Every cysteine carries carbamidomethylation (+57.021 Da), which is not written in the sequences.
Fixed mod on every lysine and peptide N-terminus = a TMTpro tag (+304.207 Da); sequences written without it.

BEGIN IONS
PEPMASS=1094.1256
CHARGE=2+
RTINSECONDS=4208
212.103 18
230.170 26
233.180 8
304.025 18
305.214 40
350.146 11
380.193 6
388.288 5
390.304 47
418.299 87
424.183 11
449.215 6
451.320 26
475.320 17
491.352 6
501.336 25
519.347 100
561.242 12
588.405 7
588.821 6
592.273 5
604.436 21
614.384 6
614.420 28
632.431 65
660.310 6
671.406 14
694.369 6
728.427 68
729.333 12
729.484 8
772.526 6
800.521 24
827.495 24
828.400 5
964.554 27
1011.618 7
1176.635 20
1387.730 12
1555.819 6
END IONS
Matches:
1. ITLPAPNPDHVGGYK - 99%
Modifications: only the fixed ones | Formula: C88[13C]14H161N21[15N]4O27 | Bonds covered: 12 of 14 | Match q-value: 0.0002 | Protein: Electrogenic aspartate/glutamate antiporter SLC25A13, mitochondrial (Slc25a13, F1LZW6) | Location: 628-642 | Precursor neutral mass: 2186.237 Da | Order taken from the database: P6-N7, P8-D9
Peak labels: 212.103 -> PN internal, 305.214 -> cleaved tag, 350.146 -> PDH internal, 380.193 -> PAPN internal, 390.304 -> a1, 418.299 -> b1, 424.183 -> PNPD internal, 449.215 -> PDHV internal, 451.320 -> y1, 491.352 -> a2, 501.336 -> b2-H2O, 519.347 -> b2, 561.242 -> PNPDH internal, 588.821 -> y8^2, 592.273 -> PAPNPD internal, 604.436 -> a3, 614.384 -> y2, 614.420 -> b3-H2O, 632.431 -> b3, 660.310 -> PNPDHV internal, 671.406 -> y3, 694.369 -> y10^2, 728.427 -> y4, 729.484 -> b4, 772.526 -> a5, 800.521 -> b5, 827.495 -> y5, 964.554 -> y6, 1011.618 -> b7, 1176.635 -> y8, 1387.730 -> y10, 1555.819 -> y12

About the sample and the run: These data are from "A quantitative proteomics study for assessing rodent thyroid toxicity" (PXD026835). The sample was prepared from Rattus norvegicus. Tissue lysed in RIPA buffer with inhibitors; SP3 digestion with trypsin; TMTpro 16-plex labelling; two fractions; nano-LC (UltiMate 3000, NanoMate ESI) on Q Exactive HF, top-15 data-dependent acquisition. Sample conditions: strain: Wistar (RjHan:WI), male; material: liver; fraction: 1. Protease used: trypsin. Fragment spectra were generated by HCD and measured on Q Exactive HF.